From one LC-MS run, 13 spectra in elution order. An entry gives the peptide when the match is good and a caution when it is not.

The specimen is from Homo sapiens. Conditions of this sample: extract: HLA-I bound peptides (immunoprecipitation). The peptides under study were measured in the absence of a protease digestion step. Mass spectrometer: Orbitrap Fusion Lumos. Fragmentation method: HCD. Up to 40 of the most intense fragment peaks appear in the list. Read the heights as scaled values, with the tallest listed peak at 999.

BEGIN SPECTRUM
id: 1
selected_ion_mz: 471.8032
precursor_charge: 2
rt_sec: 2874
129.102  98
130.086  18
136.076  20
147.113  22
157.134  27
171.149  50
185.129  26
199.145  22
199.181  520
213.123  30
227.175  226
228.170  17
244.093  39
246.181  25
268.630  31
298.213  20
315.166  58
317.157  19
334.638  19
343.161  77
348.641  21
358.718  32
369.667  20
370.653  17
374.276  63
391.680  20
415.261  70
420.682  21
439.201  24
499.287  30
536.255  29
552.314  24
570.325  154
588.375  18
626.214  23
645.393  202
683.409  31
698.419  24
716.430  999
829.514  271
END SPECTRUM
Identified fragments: 147.113 (y_1 +K); 246.181 (y_2 +V); 374.276 (y_3 +K); 588.375 (y_5 +DV); 645.393 (y_6 +G); 716.430 (y_7 +A); 358.718 (y_7++); 829.514 (y_8 +L); 415.261 (y_8++); 227.175 (b_2 +IL); 298.213 (b_3 +A); 129.102 (y_1-H2O); 130.086 (y_1-NH3); 228.170 (y_2-H2O); 698.419 (y_7-H2O); 199.181 (a_2); 157.134 (internal LA-CO); 185.129 (internal LA); 244.093 (internal AGD); 343.161 (internal AGDV)
Likeliest peptide: ILAGDVKVK
Certainty: near certain, 99%
Calculated monoisotopic mass: 941.5910 Da

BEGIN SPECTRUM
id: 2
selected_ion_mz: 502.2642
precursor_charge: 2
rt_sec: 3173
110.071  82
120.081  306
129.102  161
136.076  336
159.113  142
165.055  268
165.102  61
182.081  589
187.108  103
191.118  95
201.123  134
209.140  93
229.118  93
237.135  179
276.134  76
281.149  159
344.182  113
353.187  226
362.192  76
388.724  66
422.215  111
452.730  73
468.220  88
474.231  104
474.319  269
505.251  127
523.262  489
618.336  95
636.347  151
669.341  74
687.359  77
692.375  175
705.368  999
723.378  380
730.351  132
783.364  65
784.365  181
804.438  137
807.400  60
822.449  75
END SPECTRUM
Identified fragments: 182.081 (y_1 +Y); 281.149 (y_2 +V); 237.135 (b_2 +HV); 422.215 (b_4 +AN); 523.262 (b_5 +T); 636.347 (b_6 +L); 723.378 (b_7 +S); 362.192 (b_7++); 822.449 (b_8 +V); 505.251 (b_5-H2O); 618.336 (b_6-H2O); 705.368 (b_7-H2O); 353.187 (b_7-H2O++); 804.438 (b_8-H2O); 209.140 (a_2); 159.113 (internal SV-CO); 187.108 (internal SV); 201.123 (internal LS); 110.071 (imm H); 136.076 (imm Y)
Likeliest peptide: HVANTLSVY
Certainty: near certain, 99%
Calculated monoisotopic mass: 1002.5134 Da

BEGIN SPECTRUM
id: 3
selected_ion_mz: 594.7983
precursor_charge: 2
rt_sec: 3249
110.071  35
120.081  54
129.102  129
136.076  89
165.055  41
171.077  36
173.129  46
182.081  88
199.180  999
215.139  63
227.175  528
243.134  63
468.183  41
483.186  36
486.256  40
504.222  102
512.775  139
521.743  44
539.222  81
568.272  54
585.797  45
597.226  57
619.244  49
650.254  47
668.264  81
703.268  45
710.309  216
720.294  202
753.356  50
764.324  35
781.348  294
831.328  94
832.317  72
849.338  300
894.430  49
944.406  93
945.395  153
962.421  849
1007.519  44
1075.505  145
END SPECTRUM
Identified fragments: 182.081 (y_1 +Y); 504.222 (y_4 +HNA); 619.244 (y_5 +D); 720.294 (y_6 +T); 849.338 (y_7 +E); 962.421 (y_8 +I); 1075.505 (y_9 +I); 227.175 (b_2 +II); 1007.519 (b_9); 703.268 (y_6-NH3); 831.328 (y_7-H2O); 832.317 (y_7-NH3); 944.406 (y_8-H2O); 945.395 (y_8-NH3); 199.180 (a_2); 585.797 (precursor-H2O++); 215.139 (internal IE-CO); 243.134 (internal IE); 468.183 (internal TDHN); 483.186 (internal ETDH); 110.071 (imm H); 136.076 (imm Y)
Likeliest peptide: IIIETDHNAY
Certainty: near certain, 99%
Calculated monoisotopic mass: 1187.5823 Da

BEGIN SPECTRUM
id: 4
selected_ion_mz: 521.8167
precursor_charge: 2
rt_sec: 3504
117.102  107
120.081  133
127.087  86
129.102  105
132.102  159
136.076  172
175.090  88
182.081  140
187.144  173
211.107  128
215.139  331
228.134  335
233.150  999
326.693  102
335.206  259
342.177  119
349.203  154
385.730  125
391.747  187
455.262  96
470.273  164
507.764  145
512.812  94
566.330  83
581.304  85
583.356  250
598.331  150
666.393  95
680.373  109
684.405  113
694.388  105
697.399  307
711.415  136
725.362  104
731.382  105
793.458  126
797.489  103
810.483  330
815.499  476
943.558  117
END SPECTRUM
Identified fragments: 132.102 (y_1 +L); 233.150 (y_2 +T); 815.499 (y_7); 943.558 (y_8 +Q); 228.134 (b_2 +VQ); 470.273 (b_4 +KN); 598.331 (b_5 +Q); 697.399 (b_6 +V); 349.203 (b_6++); 810.483 (b_7 +L); 215.139 (y_2-H2O); 797.489 (y_7-H2O); 211.107 (b_2-NH3); 581.304 (b_5-NH3); 680.373 (b_6-NH3); 793.458 (b_7-NH3); 512.812 (precursor-H2O++); 342.177 (internal NQV); 455.262 (internal NQVL)
Likeliest peptide: VQKNQVLTL
Certainty: near certain, 99%
Calculated monoisotopic mass: 1041.6182 Da

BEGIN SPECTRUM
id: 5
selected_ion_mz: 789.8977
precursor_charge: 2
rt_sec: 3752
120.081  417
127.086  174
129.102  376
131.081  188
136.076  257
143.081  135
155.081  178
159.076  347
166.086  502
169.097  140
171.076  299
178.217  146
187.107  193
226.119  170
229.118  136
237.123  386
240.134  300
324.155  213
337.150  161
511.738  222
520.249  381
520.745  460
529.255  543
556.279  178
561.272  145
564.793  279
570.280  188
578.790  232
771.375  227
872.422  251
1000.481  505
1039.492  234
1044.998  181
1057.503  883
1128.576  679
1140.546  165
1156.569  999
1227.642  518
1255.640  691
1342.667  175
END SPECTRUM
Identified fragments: 166.086 (y_1 +F); 237.123 (y_2 +A); 324.155 (y_3 +S); 771.375 (b_7); 872.422 (b_8 +T); 1000.481 (b_9 +Q); 1057.503 (b_10 +G); 529.255 (b_10++); 1156.569 (b_11 +V); 578.790 (b_11++); 1255.640 (b_12 +V); 1342.667 (b_13 +S); 1039.492 (b_10-H2O); 520.249 (b_10-H2O++); 520.745 (b_10-NH3++); 570.280 (b_11-NH3++); 1128.576 (a_11); 1227.642 (a_12); 131.081 (internal SA-CO); 159.076 (internal SA); 169.097 (internal VS-H2O); 187.107 (internal VS); 120.081 (imm F)
Likeliest peptide: ENGRLSNTQGVVSAF
Certainty: near certain, 99%
Calculated monoisotopic mass: 1577.7798 Da

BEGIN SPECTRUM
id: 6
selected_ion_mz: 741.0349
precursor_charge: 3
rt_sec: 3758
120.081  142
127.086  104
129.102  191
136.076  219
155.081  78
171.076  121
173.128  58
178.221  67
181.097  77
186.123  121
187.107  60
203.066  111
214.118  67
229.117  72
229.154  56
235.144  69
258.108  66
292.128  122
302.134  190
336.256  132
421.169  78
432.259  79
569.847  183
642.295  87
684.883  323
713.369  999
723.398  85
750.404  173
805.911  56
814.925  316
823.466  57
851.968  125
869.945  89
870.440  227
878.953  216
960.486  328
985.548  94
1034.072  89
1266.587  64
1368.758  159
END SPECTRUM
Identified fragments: 1368.758 (y_12); 684.883 (y_12++); 750.404 (y_13++ +M); 814.925 (y_14++ +E); 878.953 (y_15++ +Q); 960.486 (y_16++ +Y); 203.066 (b_2 +SD); 302.134 (b_3 +V); 869.945 (y_15-H2O++); 870.440 (y_15-NH3++); 258.108 (internal QE); 292.128 (internal YQ); 421.169 (internal YQE); 136.076 (imm Y)
Likeliest peptide: SDVYQEMPAQLRKQQESLA
Certainty: very likely, 90%
Calculated monoisotopic mass: 2220.0845 Da

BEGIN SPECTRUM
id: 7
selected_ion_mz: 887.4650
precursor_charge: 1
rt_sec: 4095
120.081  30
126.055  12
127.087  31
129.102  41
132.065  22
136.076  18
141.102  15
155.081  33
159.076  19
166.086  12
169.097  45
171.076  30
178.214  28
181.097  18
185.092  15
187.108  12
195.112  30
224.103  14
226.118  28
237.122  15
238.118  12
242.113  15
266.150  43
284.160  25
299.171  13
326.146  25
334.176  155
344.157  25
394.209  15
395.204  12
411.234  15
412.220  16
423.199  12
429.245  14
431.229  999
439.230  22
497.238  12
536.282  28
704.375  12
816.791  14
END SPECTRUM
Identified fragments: 166.086 (y_1 +F); 237.122 (y_2 +A); 334.176 (y_3 +P); 431.229 (y_4 +P); 299.171 (b_4); 439.230 (b_6-H2O); 536.282 (b_7-H2O); 704.375 (b_9-H2O); 141.102 (internal PA-CO); 159.076 (internal GT); 169.097 (internal PA); 195.112 (internal PP); 266.150 (internal PPA); 120.081 (imm F)
Likeliest peptide: GAIGGTPPAF
Certainty: near certain, 98%
Calculated monoisotopic mass: 886.4549 Da

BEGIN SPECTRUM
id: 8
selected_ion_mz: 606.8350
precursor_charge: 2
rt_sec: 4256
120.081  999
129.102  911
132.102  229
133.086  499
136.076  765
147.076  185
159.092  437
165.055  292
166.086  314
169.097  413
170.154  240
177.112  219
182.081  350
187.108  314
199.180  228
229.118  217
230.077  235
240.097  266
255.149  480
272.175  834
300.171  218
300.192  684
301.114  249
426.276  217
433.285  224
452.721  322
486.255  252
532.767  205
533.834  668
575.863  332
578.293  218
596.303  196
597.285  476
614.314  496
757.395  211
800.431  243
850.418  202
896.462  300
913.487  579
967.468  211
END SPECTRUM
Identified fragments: 132.102 (y_1 +I); 300.192 (y_3 +PA); 300.171 (b_2 +WL); 913.487 (b_7); 896.462 (b_7-NH3); 532.767 (b_9-NH3++); 272.175 (a_2); 486.255 (internal EEKV); 159.092 (imm W)
Likeliest peptide: WLQEEKVPAI
Certainty: very likely, 90%
Calculated monoisotopic mass: 1211.6550 Da

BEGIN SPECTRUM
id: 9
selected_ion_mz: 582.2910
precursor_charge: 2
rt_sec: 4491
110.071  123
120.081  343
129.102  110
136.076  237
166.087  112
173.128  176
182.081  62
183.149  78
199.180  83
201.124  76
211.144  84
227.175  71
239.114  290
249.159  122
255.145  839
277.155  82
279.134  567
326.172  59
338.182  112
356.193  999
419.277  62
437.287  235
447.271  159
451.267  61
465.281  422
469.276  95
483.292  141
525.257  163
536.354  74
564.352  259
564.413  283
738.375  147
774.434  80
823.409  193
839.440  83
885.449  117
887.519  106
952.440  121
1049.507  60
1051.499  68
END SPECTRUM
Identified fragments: 182.081 (y_1 +Y); 279.134 (y_2 +P); 211.144 (b_2 +LP); 738.375 (b_7); 885.449 (b_8 +F); 183.149 (a_2); 326.172 (internal PVE); 120.081 (imm F); 136.076 (imm Y)
Likeliest peptide: LPVEQGNFPY
Certainty: very likely, 90%
Calculated monoisotopic mass: 1162.5659 Da

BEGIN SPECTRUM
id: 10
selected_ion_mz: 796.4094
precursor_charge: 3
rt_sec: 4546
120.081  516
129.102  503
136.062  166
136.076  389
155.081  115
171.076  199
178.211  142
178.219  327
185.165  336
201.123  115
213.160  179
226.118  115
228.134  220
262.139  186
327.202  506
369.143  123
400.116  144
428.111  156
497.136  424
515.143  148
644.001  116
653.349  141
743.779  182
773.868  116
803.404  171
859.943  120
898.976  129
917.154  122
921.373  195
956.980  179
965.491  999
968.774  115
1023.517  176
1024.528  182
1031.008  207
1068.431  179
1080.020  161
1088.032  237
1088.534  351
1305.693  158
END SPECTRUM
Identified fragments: 262.139 (y_2 +KD); 1305.693 (y_11); 653.349 (y_11++); 803.404 (y_14++ +NAD); 859.943 (y_15++ +L); 965.491 (y_17++ +PN); 1031.008 (y_18++ +M); 1088.032 (y_19++ +N); 213.160 (b_2 +VL); 327.202 (b_3 +N); 956.980 (y_17-NH3++); 185.165 (a_2); 201.123 (internal SL); 228.134 (internal LN); 120.081 (imm F); 1088.534 (y_19++ isotope)
Likeliest peptide: VLNMPNLNADQRNGFIQSLKD
Certainty: very likely, 90%
Calculated monoisotopic mass: 2386.2063 Da

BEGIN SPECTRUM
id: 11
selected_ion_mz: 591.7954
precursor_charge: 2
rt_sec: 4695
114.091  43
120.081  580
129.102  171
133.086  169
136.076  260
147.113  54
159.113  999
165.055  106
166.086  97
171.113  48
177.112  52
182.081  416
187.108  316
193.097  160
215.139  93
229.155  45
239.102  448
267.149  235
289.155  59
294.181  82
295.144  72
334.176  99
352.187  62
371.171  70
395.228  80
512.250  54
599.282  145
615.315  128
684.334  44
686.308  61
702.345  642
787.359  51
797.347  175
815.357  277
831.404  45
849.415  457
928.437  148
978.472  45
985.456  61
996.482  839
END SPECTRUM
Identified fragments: 147.113 (y_1 +K); 294.181 (y_2 +F); 395.228 (y_3 +T); 615.315 (y_5 +GY); 702.345 (y_6 +S); 849.415 (y_7 +F); 996.482 (y_8 +F); 187.108 (b_2 +SV); 334.176 (b_3 +F); 129.102 (y_1-H2O); 684.334 (y_6-H2O); 831.404 (y_7-H2O); 978.472 (y_8-H2O); 159.113 (a_2); 267.149 (internal FF-CO); 295.144 (internal FF); 120.081 (imm F); 136.076 (imm Y)
Likeliest peptide: SVFFSGYTFK
Certainty: near certain, 99%
Calculated monoisotopic mass: 1181.5757 Da

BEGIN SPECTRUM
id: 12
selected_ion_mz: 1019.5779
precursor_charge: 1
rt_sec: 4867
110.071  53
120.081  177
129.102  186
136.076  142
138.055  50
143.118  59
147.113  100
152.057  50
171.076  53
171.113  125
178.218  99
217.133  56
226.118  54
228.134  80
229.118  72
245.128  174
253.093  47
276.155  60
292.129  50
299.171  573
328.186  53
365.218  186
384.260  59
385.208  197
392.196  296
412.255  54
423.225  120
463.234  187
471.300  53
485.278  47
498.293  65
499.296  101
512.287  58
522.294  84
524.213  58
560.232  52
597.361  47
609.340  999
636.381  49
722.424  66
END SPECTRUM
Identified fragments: 147.113 (y_1 +K); 276.155 (y_2 +E); 423.225 (y_3 +F); 522.294 (y_4 +V); 385.208 (b_4); 498.293 (b_5 +L); 597.361 (b_6 +V); 129.102 (a_2); 328.186 (internal VID); 120.081 (imm F)
Likeliest peptide: GVIDLVFEK
Certainty: near certain, 99%
Calculated monoisotopic mass: 1018.5699 Da

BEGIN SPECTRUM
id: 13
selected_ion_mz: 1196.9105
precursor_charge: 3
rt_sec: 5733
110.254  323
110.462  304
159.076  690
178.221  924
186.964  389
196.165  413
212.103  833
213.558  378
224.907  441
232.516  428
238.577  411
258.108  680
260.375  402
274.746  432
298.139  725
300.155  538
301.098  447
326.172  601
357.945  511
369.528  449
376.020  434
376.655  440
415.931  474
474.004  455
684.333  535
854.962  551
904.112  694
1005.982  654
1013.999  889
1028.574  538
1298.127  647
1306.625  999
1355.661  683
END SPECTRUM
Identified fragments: nothing assigned
Likeliest peptide: none found